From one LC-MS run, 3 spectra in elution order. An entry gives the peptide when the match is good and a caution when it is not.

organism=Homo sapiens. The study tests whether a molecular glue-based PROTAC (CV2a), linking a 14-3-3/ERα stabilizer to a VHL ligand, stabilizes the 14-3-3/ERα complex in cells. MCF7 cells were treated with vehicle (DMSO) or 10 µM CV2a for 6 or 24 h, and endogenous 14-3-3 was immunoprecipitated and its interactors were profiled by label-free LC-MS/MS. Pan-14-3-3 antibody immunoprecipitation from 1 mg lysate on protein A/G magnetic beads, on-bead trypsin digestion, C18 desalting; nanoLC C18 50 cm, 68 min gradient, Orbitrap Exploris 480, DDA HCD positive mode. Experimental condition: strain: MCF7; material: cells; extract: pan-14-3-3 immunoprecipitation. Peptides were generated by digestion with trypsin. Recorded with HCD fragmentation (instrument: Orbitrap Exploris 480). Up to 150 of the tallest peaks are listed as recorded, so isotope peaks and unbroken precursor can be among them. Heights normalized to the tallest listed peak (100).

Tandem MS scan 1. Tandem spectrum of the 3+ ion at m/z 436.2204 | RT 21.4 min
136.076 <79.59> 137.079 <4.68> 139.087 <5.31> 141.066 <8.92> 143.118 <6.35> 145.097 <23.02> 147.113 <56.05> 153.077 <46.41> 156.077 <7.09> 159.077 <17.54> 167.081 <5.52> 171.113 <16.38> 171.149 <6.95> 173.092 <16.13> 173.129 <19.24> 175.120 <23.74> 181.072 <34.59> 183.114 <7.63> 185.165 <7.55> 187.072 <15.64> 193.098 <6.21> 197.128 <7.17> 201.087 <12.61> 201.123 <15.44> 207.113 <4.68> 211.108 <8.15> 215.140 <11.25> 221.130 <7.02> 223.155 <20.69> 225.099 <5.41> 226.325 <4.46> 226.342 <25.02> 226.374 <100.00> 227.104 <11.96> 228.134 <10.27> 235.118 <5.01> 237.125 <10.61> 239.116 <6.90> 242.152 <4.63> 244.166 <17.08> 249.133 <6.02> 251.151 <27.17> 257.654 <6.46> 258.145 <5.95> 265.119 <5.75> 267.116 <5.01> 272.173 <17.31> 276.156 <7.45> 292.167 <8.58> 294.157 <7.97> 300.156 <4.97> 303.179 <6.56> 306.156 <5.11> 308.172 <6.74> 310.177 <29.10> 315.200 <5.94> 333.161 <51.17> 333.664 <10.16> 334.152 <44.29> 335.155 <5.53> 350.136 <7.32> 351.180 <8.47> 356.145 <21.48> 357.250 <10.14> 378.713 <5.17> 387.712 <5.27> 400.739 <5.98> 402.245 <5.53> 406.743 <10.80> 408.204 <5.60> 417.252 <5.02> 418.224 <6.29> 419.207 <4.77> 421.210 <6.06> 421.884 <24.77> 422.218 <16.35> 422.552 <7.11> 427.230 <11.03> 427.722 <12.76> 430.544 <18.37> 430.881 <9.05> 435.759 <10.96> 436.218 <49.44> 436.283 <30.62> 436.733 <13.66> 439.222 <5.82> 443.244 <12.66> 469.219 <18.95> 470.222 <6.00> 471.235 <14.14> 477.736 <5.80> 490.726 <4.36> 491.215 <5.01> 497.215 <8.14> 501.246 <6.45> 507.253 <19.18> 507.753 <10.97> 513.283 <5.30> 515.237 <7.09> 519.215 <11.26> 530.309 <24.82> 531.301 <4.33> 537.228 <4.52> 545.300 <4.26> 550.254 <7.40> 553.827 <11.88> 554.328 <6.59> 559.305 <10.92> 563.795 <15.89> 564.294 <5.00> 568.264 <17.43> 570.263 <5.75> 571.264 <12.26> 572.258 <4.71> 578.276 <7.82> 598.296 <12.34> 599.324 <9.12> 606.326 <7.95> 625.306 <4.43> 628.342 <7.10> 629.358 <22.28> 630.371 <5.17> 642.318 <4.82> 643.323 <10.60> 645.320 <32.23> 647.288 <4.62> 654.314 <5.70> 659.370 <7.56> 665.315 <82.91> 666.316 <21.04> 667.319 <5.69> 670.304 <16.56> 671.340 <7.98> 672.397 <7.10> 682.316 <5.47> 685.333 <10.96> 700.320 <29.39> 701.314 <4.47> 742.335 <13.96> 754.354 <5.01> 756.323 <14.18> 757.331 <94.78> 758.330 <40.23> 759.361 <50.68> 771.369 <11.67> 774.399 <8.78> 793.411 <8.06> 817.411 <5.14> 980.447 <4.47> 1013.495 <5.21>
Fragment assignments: 147.113: y1, 310.177: y2, 439.222: y3, 568.264: y4, 665.315: y5, 333.161: y5++, 793.411: y6, 1013.495: y8, 507.253: y8++, 563.795: y9++, 181.072: b1, 294.157: b2, 351.180: b3, 292.167: y2-H2O, 421.210: y3-H2O, 211.108: y3-H2O++, 550.254: y4-H2O, 625.306: b5-NH3, 980.447: b8-NH3, 490.726: b8-NH3++, 572.258: b9-NH3++, 153.077: a1, 430.544: precursor-NH3+++, 436.218: precursor+++, 356.145: int PEE, 136.076: Y immonium, 137.079: Y immonium M+1, 333.664: y5++ M+1, 430.881: precursor-NH3+++ M+1, 507.753: y8++ M+1, 564.294: y9++ M+1, 666.316: y5 M+1, 667.319: y5 M+2
Possible identities:
- (+43.01)-HLGYKPEEYK | 0.90
Elemental formula: C60H87N15O18 | Matched intensity: 31% | Cleavages seen: 9 of 9

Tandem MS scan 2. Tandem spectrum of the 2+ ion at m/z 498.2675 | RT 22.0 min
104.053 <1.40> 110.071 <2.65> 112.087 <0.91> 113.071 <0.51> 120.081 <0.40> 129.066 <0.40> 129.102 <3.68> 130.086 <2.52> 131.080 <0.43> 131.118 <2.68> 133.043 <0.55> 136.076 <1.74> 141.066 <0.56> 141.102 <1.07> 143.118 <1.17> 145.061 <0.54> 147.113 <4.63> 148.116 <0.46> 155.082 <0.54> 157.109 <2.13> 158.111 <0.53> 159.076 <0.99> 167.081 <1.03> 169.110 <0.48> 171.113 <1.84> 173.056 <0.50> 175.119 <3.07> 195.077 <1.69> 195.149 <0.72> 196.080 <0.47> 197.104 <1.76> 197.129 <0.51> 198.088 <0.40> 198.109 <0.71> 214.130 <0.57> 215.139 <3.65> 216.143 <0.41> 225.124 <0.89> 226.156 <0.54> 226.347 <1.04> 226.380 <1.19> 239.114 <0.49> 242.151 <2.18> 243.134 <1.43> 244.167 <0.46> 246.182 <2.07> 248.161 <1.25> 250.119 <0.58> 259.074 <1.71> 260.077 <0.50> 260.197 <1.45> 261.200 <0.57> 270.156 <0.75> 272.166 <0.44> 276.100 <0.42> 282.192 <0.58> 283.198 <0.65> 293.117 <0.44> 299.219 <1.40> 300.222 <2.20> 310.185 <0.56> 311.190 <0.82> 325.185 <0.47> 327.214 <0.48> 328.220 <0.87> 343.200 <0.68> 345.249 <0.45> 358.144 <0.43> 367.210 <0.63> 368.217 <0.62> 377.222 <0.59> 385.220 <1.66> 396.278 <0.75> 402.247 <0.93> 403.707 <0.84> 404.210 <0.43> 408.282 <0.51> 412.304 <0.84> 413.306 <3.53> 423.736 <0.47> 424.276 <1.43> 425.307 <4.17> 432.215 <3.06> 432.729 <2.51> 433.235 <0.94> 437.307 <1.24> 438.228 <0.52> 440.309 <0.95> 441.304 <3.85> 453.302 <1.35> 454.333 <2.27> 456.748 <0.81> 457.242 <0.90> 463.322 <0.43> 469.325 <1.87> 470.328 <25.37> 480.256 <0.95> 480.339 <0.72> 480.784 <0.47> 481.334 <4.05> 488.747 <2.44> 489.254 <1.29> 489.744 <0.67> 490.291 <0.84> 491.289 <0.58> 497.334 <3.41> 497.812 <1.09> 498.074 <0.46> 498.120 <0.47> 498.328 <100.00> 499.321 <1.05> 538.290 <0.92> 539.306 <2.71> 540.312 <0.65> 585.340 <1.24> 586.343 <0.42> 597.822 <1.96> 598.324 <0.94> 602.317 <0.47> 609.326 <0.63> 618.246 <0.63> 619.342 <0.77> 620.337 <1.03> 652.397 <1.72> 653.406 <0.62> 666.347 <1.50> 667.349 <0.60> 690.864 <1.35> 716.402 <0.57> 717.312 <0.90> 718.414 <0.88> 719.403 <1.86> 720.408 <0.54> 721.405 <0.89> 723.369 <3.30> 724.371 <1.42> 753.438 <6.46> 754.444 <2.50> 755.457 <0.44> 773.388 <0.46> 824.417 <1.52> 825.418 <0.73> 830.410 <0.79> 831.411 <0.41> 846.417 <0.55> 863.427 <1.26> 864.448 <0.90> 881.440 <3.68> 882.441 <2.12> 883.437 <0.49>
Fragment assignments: 147.113: y1, 246.182: y2, 538.290: y4, 609.326: y5, 666.347: y6, 723.369: y7, 824.417: y8, 881.440: y9, 171.113: b2, 457.242: b6, 129.102: y1-H2O, 130.086: y1-NH3, 403.707: y8-H2O++, 863.427: y9-H2O, 432.215: y9-H2O++, 830.410: b9-H2O, 143.118: a2, 244.167: a3, 136.076: Y immonium, 148.116: y1 M+1, 404.210: y8-H2O++ M+1, 667.349: y6 M+1, 724.371: y7 M+1, 825.418: y8 M+1, 831.411: b9-H2O M+1, 882.441: y9 M+1, 883.437: y9 M+2
Possible identities:
- LGTGGAYEVK isolated at M+1 | 0.99
Elemental formula: C44H71N11O15 | Matched intensity: 14% | Cleavages seen: 8 of 9

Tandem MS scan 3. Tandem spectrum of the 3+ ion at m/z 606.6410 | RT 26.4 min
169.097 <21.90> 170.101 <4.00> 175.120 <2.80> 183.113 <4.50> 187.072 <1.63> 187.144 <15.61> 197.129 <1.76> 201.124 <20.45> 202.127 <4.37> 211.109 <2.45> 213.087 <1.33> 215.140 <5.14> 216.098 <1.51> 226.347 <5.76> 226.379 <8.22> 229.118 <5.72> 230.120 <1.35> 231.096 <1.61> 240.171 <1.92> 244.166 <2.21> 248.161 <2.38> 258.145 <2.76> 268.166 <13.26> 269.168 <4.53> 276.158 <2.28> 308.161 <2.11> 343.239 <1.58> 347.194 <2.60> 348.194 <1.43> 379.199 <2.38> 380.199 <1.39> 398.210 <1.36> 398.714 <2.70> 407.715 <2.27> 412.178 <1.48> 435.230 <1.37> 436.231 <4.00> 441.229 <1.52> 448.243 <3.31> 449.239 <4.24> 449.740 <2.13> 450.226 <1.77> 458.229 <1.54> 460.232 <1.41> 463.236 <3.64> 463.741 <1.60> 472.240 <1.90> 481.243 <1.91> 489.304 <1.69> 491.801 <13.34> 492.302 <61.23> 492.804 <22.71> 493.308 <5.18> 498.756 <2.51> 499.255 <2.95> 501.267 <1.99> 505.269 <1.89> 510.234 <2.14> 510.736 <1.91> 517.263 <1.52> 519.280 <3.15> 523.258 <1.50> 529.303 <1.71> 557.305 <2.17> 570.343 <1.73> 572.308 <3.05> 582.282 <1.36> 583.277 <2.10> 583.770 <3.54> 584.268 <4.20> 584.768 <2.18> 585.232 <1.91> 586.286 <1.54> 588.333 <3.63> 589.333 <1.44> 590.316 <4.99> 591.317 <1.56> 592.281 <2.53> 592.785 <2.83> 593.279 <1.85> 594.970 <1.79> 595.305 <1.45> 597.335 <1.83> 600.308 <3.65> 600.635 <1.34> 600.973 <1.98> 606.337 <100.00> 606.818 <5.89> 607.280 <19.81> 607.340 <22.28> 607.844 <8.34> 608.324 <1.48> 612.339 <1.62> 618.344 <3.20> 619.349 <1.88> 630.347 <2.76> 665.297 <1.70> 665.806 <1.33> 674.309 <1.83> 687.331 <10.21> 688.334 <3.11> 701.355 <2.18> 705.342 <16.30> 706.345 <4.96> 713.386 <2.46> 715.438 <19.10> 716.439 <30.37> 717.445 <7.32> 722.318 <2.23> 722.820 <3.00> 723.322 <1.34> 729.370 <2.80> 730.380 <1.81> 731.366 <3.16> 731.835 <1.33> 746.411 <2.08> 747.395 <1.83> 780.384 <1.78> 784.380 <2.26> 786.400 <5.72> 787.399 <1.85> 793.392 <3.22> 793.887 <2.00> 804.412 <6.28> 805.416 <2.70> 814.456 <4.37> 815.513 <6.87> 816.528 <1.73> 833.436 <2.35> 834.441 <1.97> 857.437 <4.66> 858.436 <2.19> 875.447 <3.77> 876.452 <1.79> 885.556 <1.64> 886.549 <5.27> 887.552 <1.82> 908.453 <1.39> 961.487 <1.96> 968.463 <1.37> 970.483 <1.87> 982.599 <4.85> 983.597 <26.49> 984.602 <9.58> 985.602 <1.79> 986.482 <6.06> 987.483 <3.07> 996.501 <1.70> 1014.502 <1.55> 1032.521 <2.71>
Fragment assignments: 276.158: y2, 347.194: y3, 448.243: y4, 519.280: y5, 590.316: y6, 705.342: y7, 804.412: y8, 875.447: y9, 215.140: b2, 343.239: b3, 529.303: b5, 630.347: b6, 713.386: b7, 407.715: b8++, 472.240: b9++, 1014.502: b10, 258.145: y2-H2O, 501.267: y5-H2O, 572.308: y6-H2O, 687.331: y7-H2O, 786.400: y8-H2O, 857.437: y9-H2O, 986.482: y10-H2O, 586.286: y12-NH3++, 793.392: y16-H2O++, 197.129: b2-H2O, 612.339: b6-H2O, 398.714: b8-H2O++, 463.236: b9-H2O++, 996.501: b10-H2O, 498.756: b10-H2O++, 499.255: b10-NH3++, 187.144: a2, 600.635: precursor-H2O+++, 600.973: precursor-NH3+++, 463.741: b9-H2O++ M+1, 591.317: y6 M+1, 688.334: y7-H2O M+1, 706.345: y7 M+1, 787.399: y8-H2O M+1, 793.887: y16-H2O++ M+1, 805.416: y8 M+1, 858.436: y9-H2O M+1, 876.452: y9 M+1, 987.483: y10-H2O M+1
Possible identities:
- TLKGETT(-18.01)TEAVDAATAEK | 0.40
- TLKGETTT(-18.01)EAVDAATAEK | 0.30
- TLKGETTTE(-18.01)AVDAATAEK | 0.15
- another sequence or form | 0.15
The site of the modification is ambiguous.